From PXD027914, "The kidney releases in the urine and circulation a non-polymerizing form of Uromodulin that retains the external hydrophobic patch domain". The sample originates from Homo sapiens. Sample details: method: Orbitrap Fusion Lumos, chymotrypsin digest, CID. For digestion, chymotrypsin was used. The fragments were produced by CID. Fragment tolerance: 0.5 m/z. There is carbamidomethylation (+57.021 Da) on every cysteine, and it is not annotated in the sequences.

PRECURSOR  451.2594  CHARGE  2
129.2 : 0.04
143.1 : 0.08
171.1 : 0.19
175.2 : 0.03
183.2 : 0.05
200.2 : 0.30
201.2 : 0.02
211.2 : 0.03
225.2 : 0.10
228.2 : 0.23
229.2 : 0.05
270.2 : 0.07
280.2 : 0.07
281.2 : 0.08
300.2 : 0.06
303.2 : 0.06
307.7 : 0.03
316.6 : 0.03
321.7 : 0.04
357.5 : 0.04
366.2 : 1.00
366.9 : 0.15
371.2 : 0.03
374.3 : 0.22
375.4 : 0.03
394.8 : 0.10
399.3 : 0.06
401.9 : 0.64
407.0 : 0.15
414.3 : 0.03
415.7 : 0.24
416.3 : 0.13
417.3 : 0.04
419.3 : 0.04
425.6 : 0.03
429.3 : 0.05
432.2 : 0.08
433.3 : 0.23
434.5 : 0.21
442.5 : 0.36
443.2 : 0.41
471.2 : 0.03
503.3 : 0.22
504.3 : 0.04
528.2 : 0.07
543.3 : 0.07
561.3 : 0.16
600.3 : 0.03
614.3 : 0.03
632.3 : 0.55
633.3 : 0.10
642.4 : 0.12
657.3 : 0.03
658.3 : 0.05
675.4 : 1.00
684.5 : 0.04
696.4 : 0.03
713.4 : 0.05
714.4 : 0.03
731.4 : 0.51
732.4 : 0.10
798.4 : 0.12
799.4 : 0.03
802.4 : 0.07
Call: VAVEERKA - almost certain, 99%
Mods: none
Mass error: +1.5 ppm
Matched intensity: 55%
Backbone bonds with an ion: 6 of 7
Taxon: Homo sapiens
Specificity: one end was not made by the enzyme
Matched peaks: a2 = 143.1; b2 = 171.1; y2-H2O = 200.2; b3 = 270.2; y6^2+ = 366.2; a4 = 371.2; y3 = 374.3; y3 M+1 = 375.4; b4 = 399.3; y7^2+ = 401.9; prec-H2O^2+ = 442.5; prec-NH3^2+ = 443.2; y4 = 503.3; y4 M+1 = 504.3; b5 = 528.2; y5-H2O = 614.3; y5 = 632.3; y5 M+1 = 633.3; b6 = 684.5; y6-H2O = 713.4; y6 = 731.4; y6 M+1 = 732.4; y7 = 802.4